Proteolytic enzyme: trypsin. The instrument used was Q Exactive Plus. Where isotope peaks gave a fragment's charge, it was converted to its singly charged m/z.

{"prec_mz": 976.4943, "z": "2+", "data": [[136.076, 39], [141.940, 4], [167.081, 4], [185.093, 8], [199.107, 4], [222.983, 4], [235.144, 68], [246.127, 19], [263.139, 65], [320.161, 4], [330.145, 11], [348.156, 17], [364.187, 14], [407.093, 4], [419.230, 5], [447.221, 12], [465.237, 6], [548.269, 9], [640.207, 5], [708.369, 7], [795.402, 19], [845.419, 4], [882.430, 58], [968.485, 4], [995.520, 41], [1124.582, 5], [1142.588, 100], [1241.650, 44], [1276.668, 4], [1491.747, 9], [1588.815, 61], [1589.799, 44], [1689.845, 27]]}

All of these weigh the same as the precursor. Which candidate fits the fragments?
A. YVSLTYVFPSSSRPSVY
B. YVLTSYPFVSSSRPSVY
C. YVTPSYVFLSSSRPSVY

Chosen: C (YVTPSYVFLSSSRPSVY). Match counts for b and y ions: 7 for A, 7 for B and 14 for C.

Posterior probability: 0.99
Annotation:
  465.237 y4
  708.369 y6
  795.402 y7
  882.430 y8
  995.520 y9
  1142.588 y10
  1241.650 y11
  1491.747 y13
  1588.815 y14
  1689.845 y15
  845.419 y15++
  263.139 b2
  364.187 b3
  548.269 b5
  447.221 y4-H2O
  1124.582 y10-H2O
  235.144 a2
  167.081 PS-H2O internal
  185.093 PS internal
  199.107 TP internal
  330.145 PSY-H2O internal
  348.156 PSY internal
  136.076 Y immonium